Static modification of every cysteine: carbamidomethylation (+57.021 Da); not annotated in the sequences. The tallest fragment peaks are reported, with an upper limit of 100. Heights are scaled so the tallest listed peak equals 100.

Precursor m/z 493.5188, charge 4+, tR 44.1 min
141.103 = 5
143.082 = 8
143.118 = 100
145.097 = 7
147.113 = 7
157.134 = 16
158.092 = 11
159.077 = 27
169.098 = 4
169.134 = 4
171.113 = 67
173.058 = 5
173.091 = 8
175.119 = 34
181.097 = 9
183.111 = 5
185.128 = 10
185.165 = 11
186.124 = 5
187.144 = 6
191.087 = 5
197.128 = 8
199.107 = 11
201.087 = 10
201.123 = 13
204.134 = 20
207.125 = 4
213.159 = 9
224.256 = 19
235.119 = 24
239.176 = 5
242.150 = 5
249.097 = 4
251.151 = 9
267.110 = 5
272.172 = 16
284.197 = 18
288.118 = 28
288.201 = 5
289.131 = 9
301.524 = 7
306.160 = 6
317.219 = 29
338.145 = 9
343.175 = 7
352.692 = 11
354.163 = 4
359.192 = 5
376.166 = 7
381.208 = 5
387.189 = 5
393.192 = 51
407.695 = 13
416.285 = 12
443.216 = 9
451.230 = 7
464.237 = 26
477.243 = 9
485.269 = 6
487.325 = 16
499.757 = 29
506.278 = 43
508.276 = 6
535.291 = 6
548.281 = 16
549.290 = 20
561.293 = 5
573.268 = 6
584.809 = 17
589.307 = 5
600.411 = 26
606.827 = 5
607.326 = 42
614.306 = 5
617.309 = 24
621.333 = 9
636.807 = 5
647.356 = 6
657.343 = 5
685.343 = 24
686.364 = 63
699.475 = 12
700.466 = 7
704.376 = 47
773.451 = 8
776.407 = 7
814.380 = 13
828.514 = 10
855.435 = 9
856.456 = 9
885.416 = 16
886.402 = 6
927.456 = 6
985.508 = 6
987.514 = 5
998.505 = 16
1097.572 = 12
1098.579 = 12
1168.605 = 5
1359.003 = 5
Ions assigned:
  143.118 a2+
  157.134 LA-CO internal
  158.092 y1-NH3+
  169.134 VP-CO internal
  171.113 b2+
  173.091 AE-CO internal
  175.119 y1+
  181.097 PT-H2O internal
  183.111 LS-H2O internal
  185.128 LA internal
  185.165 VL-CO internal
  197.128 VP internal
  199.107 PT internal
  201.087 AE internal
  201.123 LS internal
  207.125 HP-CO internal
  213.159 VL internal
  235.119 HP internal
  249.097 EH-H2O internal
  251.151 HL internal
  267.110 EH internal
  284.197 b3+
  289.131 y2-NH3+
  306.160 y2+
  338.145 AEH internal
  352.692 y6++
  376.166 y3-NH3+
  393.192 y3+
  451.230 LAEH internal
  477.243 PHLE internal
  506.278 y4+
  548.281 PHLEA internal
  549.290 b10++
  584.809 b11++
  607.326 y5+
  621.333 b6+
  647.356 PHLEAV internal
  686.364 y6-H2O+
  704.376 y6+
  985.508 y9-H2O+
  1097.572 b10+
  1098.579 b10+ isotope
  1168.605 b11+
Call: AVLAEHPHLEAVPTLSMR, probability 0.99
Modified residues: none
Formula: C87H143N25O25S
Precursor error: +2.7 ppm
Intensity explained: 57%
Bonds covered: 11 of 17
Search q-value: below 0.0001
Observed mass: 1970.046 Da
Order not shown by the fragments: A1-V2, A4-H6, P7-E10

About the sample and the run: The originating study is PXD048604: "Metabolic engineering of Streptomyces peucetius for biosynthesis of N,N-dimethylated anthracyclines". Sampled organism(s): Streptomyces peucetius subsp. caesius. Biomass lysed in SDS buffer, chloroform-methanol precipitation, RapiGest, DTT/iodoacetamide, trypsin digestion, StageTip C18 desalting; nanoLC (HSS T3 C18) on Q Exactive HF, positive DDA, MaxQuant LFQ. Digestion: trypsin. Recorded with HCD fragmentation (instrument: Q Exactive HF).